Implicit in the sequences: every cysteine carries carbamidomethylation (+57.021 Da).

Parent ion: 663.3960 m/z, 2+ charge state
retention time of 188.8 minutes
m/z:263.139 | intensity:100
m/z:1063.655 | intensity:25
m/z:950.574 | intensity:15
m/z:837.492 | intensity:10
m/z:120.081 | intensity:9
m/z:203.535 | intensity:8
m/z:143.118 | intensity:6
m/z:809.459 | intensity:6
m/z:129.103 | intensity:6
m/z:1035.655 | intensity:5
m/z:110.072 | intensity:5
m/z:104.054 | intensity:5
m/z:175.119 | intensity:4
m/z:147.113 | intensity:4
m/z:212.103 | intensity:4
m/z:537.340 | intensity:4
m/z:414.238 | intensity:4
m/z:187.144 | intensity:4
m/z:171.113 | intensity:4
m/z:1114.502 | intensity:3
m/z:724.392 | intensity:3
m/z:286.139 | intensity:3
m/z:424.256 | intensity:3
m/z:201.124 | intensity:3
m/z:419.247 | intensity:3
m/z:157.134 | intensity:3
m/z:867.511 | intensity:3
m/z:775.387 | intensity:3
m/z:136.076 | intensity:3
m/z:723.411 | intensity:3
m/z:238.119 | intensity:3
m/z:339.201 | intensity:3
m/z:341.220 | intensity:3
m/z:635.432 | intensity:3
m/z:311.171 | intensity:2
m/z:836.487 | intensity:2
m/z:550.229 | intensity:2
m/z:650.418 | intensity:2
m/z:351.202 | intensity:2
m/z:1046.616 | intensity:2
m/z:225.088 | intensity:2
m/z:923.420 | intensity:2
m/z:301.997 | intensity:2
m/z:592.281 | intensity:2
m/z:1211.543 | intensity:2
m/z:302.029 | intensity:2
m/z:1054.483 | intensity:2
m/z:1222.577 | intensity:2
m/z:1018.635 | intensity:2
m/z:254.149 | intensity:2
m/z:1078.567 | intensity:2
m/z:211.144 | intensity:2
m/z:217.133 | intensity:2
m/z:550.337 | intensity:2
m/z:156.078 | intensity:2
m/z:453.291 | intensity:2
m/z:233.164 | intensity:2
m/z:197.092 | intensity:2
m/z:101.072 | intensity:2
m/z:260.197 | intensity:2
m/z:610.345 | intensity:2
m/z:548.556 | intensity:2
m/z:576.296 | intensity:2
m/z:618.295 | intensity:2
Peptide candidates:
  KVGEPVNLLIPF, probability 0.99
Modifications: none; Calculated mass: 1324.7755 Da; Error: +1.5 ppm; Cleavages seen: 6 of 11; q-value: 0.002; Protein: Myosin-binding protein C, cardiac-type (MYBPC3, Q14896); Residues: 986-997; Measured neutral mass: 1324.777 Da; Peptide ends: one end was not made by the enzyme
Fragment annotation:
- immonium F, 120.081
- b2-17, 211.144
- y2, 263.139
- int(VGE), 286.139
- int(PVN), 311.171
- int(NLL), 341.220
- b4, 414.238
- b8^2+, 419.247
- int(PVNL), 424.256
- int(PVNLL), 537.340
- b6, 610.345
- b7, 724.392
- b8, 837.492
- b9, 950.574
- a10, 1035.655
- b10-17, 1046.616
- b10, 1063.655

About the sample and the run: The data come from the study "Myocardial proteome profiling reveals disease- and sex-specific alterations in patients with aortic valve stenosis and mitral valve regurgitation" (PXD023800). Sample organism: Homo sapiens. Recorded for this sample: run type: pooled QC; method: Q Exactive HF-X, label-free data-dependent acquisition, unfractionated. Protease: trypsin. For these spectra the fragmentation method was HCD.